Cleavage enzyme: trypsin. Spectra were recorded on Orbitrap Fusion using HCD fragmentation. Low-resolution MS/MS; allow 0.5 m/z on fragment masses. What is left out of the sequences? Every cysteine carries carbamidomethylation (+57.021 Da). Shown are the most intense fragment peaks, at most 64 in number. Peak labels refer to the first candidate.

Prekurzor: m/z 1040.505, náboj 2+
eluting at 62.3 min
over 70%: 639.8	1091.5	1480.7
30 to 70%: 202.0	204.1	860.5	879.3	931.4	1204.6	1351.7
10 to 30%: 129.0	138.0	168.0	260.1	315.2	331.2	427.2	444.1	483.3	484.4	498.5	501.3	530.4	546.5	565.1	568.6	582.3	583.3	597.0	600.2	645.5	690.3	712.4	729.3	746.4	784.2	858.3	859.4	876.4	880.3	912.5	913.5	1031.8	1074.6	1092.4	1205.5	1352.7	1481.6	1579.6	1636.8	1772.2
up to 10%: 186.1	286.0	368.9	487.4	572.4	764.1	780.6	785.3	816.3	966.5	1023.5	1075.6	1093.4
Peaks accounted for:
- y2 +LK, 260.1
- y3 +A, 331.2
- y5 +AQ, 530.4
- y7 +TD, 746.4
- y8 +N, 860.5
- y9 +A, 931.4
- y10 +C, 1091.5
- y10^2, 546.5
- y11 +I, 1204.6
- y12 +F, 1351.7
- y13 +E, 1480.7
- y14 +V, 1579.6
- y15 +G, 1636.8
- b2 +SN, 202.0
- b3 +I, 315.2
- b4 +E, 444.1
- b5 +G, 501.3
- b6 +V, 600.2
- b7 +E, 729.3
- b8 +F, 876.4
- y1-H2O, 129.0
- y10-NH3, 1074.6
- b4-NH3, 427.2
- b5-H2O, 483.3
- b6-H2O, 582.3
- b7-NH3, 712.4
- b8-H2O, 858.3
- parent-H2O^2, 1031.8
- y10-NH3+i, 1075.6
- y10+i, 1092.4
- y11+i, 1205.5
- y12+i, 1352.7
- y13+i, 1481.6
Suggested sequence: SNIEGVEFICANTDAQALK (prob. 99%)
Molecular formula: C88H142N24O32S; Calculated mass: 2078.9943 Da; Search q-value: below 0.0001; Precursor neutral mass: 2078.995 Da